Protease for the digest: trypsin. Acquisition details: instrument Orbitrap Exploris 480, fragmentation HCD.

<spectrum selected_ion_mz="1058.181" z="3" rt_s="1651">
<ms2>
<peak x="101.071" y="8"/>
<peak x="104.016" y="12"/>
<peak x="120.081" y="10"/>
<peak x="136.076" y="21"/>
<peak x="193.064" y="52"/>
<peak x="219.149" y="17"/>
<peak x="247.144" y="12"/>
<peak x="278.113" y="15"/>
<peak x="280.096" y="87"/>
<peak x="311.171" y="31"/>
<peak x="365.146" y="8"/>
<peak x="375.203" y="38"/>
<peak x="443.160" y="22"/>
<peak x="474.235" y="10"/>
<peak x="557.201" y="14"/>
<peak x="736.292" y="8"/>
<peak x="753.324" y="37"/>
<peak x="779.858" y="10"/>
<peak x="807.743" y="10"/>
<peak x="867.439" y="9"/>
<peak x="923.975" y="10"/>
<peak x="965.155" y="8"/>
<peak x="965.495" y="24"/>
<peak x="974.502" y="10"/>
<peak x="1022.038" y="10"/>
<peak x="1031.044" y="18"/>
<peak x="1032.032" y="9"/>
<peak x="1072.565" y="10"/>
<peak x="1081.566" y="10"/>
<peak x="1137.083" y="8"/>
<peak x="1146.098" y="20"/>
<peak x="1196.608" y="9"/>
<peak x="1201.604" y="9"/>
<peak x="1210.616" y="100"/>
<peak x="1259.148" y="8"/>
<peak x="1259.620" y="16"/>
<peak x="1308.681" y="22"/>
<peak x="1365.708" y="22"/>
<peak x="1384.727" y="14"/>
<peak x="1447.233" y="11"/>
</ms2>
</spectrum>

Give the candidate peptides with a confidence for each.
  FVQITSGGLKESHPHDITITEEPVNYSC[Propionamide], probability 90%

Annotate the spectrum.
b22++ at 1210.616, y2+ at 280.096, y1+ at 193.064, b3+ at 375.203, y6+ at 753.324, internal-PVN at 311.171, b18-H2O++ at 965.495, b24++ at 1308.681, y3+ at 443.160, b25++ at 1365.708, imm(Y) at 136.076, b21++ at 1146.098, b19++ at 1031.044, a2+ at 219.149, internal-NY at 278.113, y4+ at 557.201, b13+ at 1384.727, b2+ at 247.144, b26++ at 1447.233, b20++ at 1081.566, b20-H2O++ at 1072.565, internal-PVNY at 474.235, b17++ at 923.975, b19-H2O++ at 1022.038, imm(F) at 120.081, b18++ at 974.502, b22-H2O++ at 1201.604, b16++ at 867.439, imm(Q) at 101.071, internal-NYS at 365.146, b21-H2O++ at 1137.083, b23++ at 1259.148, y6-NH3+ at 736.292

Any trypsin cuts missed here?
The sequence shows 1: after K10.

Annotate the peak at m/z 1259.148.
The signal at m/z 1259.148 is annotated b23++: the first 23 residues (FVQITSGGLKESHPHDITITEEP), charge 2+.

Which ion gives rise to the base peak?
For m/z 1210.616, the assignment is b22++: the first 22 residues (FVQITSGGLKESHPHDITITEE), charge 2+.